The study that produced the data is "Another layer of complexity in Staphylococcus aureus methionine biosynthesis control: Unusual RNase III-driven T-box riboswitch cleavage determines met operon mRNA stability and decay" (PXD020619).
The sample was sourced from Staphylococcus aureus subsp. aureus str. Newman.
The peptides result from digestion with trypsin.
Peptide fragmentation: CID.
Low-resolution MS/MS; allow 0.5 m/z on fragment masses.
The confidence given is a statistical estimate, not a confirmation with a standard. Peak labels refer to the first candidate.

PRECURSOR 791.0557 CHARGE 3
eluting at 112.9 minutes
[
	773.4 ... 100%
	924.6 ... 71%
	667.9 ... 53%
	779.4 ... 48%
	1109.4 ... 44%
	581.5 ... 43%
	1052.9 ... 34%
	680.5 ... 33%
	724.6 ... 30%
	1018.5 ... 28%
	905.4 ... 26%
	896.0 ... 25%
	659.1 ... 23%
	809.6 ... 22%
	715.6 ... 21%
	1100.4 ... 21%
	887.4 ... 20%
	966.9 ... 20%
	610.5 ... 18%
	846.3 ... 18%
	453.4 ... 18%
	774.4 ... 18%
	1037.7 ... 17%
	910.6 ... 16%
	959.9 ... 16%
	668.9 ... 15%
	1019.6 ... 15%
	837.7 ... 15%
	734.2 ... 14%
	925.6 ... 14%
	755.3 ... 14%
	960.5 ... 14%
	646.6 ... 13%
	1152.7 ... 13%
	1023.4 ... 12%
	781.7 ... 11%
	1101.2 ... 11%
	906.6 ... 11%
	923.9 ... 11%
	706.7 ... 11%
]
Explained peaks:
  453.4 y4+
  581.5 y5+
  610.5 b11++
  667.9 b12++
  680.5 y6+
  715.6 b13-H2O++
  724.6 b13++
  734.2 y13++
  809.6 y7+
  837.7 b15-H2O++
  896.0 b16++
  905.4 b8+
  924.6 y8+
  925.6 y8+ isotope
  1018.5 b9+
  1019.6 b9+ isotope
  1037.7 y9+
  1052.9 b19++
  1109.4 b20++
  1152.7 y10+
ID: MFSHGTLMLNSDLDEVQNALK[+8.0142] 99%
Mods: a heavy SILAC label on K21; Precursor error: +0.6 ppm; Bond coverage: 11 of 20; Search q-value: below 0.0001; Source protein: Lipoate--protein ligase 1 (SAV1028, A0A0H3JR16); Taxon: Staphylococcus aureus; Stretches of unproven order: M1-M8, N10-S11, N18-A19